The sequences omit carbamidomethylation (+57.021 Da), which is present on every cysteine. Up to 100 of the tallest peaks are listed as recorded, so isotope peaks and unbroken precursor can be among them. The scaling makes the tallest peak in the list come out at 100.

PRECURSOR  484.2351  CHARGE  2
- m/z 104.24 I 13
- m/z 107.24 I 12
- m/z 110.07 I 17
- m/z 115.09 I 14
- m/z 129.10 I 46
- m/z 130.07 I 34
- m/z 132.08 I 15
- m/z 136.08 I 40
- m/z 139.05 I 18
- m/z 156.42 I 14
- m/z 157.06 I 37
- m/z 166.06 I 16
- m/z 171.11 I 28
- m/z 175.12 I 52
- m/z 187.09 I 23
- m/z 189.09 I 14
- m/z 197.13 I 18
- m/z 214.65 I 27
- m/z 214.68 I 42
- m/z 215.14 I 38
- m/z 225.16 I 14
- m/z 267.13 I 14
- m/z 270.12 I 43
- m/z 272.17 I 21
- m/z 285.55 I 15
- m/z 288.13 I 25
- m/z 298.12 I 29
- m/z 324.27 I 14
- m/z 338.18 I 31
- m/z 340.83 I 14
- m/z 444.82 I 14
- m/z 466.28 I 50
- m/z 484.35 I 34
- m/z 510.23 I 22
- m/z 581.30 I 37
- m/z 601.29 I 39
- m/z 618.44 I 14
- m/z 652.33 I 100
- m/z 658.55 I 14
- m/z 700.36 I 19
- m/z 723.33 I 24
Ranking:
  EWADKYR, probability 99%
Modified residues: none | Elemental formula: C44H62N12O13 | Theoretical neutral mass: 966.4559 Da | Precursor mass error: -0.3 ppm | Share of listed intensity explained: 33% | Neutral mass: 966.456 Da
Fragment matches: immonium Y (136.08), y1 (175.12), a2 (288.13), b2-18 (298.12), y2 (338.18), y3 (466.28), y4 (581.30), y5 (652.33)

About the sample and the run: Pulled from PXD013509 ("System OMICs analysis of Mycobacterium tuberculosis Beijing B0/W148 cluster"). The sample analysed here came from Mycobacterium tuberculosis. Cells grown statically in Middlebrook 7H9 with OADC, bead-beating lysis, SDS/DTT, 1D SDS-PAGE, in-gel trypsin digestion (fractionated or total load), C18 cleanup; nano-LC C18 with Q Exactive HF, data-dependent top-25 HCD. Recorded for this sample: material: cells; medium: Middlebrook 7H9 with OADC; extract: whole-cell lysate, in-gel trypsin digest. Enzyme used for proteolysis: trypsin.